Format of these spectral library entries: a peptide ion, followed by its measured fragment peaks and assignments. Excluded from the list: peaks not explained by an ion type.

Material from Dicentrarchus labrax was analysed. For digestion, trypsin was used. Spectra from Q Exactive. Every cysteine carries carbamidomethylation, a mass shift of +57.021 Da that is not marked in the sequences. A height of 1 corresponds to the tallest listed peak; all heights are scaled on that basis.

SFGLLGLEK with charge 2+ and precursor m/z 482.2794
m/z 84.045 (I 0.041) [immonium E-18]
m/z 84.081 (I 0.072) [immonium K-17]
m/z 86.097 (I 0.772) [immonium L/I]
m/z 102.055 (I 0.025) [immonium E]
m/z 120.081 (I 0.424) [immonium F]
m/z 129.102 (I 0.137) [y1-18]
m/z 130.086 (I 0.034) [y1-17]
m/z 143.118 (I 0.086) [GL-28 internal]
m/z 147.113 (I 0.104) [y1]
m/z 171.113 (I 0.038) [GL internal]
m/z 207.113 (I 1.000) [a2]
m/z 235.107 (I 0.103) [b2]
m/z 258.144 (I 0.080) [y2-18]
m/z 276.155 (I 0.059) [y2]
m/z 284.197 (I 0.041) [GLL internal]
m/z 292.129 (I 0.109) [b3]
m/z 341.218 (I 0.052) [GLLG internal]
m/z 389.240 (I 0.031) [y3]
m/z 446.261 (I 0.106) [y4]
m/z 559.345 (I 0.101) [y5]
m/z 672.427 (I 0.037) [y6]
m/z 729.449 (I 0.199) [y7]
P(correct): 0.99

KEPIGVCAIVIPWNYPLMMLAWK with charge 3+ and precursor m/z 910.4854
m/z 211.144 (I 0.211) [PI internal]
m/z 232.075 (I 0.097) [CA internal]
m/z 256.144 (I 0.298) [PW-28 internal]
m/z 258.145 (I 0.363) [b2]
m/z 284.139 (I 0.448) [PW internal]
m/z 333.192 (I 0.148) [y2]
m/z 342.185 (I 0.104) [PLM internal]
m/z 345.158 (I 0.151) [CAI internal]
m/z 367.233 (I 0.130) [PIGV internal]
m/z 376.170 (I 0.160) [LMM internal]
m/z 398.182 (I 0.588) [PWN internal]
m/z 404.230 (I 0.125) [y3]
m/z 428.223 (I 0.127) [b8^2]
m/z 444.229 (I 0.114) [VCAI internal]
m/z 468.285 (I 0.095) [b4]
m/z 517.313 (I 0.141) [y4]
m/z 527.266 (I 0.094) [PIGVC internal]
m/z 561.245 (I 0.299) [PWNY internal]
m/z 598.302 (I 0.170) [PIGVCA internal]
m/z 624.372 (I 0.146) [b6]
m/z 657.346 (I 0.198) [PLMMLA internal]
m/z 779.394 (I 0.169) [y6]
m/z 855.439 (I 0.372) [b8]
m/z 968.523 (I 0.603) [b9]
m/z 989.531 (I 1.000) [y8]
m/z 1067.594 (I 0.642) [b10]
m/z 1152.590 (I 0.303) [y9]
m/z 1180.677 (I 0.604) [b11]
m/z 1266.641 (I 0.298) [y10]
m/z 1452.715 (I 0.138) [y11]
m/z 1549.769 (I 0.549) [y12]
P(correct): 0.99